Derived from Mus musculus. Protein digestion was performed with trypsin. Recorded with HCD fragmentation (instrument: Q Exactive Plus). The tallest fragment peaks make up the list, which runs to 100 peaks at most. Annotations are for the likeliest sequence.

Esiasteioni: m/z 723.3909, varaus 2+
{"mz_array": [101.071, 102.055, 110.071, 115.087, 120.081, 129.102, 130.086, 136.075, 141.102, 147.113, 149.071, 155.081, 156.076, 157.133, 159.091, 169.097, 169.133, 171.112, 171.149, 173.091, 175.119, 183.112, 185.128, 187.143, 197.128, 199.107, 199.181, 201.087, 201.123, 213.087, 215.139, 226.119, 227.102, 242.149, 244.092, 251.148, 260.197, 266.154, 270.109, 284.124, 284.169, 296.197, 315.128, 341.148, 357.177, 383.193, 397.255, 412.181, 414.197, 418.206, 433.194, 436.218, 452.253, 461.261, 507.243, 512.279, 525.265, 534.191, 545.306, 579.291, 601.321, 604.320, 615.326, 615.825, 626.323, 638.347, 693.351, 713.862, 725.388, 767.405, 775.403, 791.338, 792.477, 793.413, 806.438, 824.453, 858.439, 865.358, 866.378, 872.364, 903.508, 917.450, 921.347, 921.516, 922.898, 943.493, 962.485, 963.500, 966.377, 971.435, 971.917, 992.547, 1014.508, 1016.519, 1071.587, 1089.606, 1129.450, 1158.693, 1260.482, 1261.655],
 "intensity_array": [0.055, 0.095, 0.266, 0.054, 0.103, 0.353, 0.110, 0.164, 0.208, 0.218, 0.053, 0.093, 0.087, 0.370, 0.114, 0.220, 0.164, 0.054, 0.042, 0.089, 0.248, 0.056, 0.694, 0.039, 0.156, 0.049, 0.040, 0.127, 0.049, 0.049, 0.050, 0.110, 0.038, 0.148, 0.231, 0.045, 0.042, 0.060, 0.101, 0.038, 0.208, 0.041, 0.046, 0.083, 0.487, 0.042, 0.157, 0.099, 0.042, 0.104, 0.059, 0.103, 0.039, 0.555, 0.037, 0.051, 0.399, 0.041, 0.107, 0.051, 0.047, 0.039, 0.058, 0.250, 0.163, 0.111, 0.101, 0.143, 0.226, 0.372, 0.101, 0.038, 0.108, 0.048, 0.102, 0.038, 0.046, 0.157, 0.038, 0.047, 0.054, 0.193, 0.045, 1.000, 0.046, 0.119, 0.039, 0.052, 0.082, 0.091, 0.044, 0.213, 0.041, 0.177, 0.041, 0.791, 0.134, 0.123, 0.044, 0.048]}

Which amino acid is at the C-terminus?
K, that is, lysine.

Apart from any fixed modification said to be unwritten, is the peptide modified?
None.

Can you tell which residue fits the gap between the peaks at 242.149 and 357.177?
The spacing of 115.028 matches aspartate (D), whose residue mass is 115.027.

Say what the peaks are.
[(147.113, "y1+ +K"), (284.169, "y2+ +H"), (397.255, "y3+ +I"), (512.279, "y4+ +D"), (626.323, "y5+ +N"), (725.388, "y6+ +V"), (824.453, "y7+ +V"), (921.516, "y8+ +P"), (461.261, "y8++"), (992.547, "y9+ +A"), (1089.606, "y10+ +P"), (545.306, "y10++"), (1261.655, "y12+ +GD"), (185.128, "b2+ +LA"), (242.149, "b3+ +G"), (357.177, "b4+ +D"), (525.265, "b6+ +PA"), (129.102, "y1-H2O+"), (130.086, "y1-NH3+"), (806.438, "y7-H2O+"), (903.508, "y8-H2O+"), (452.253, "y8-H2O++"), (1071.587, "y10-H2O+"), (436.218, "b5-H2O+"), (157.133, "a2+"), (141.102, "int. PA-CO"), (169.097, "int. PA"), (169.133, "int. PV-CO"), (197.128, "int. PV"), (213.087, "int. DP"), (244.092, "int. AGD"), (251.148, "int. IH"), (270.109, "int. GDP"), (284.124, "int. DPA"), (296.197, "int. PVV"), (341.148, "int. AGDP"), (638.347, "int. PVVNDI"), (110.071, "immonium H")]

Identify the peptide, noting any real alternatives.
#1 LAGDPAPVVNDIHK 0.99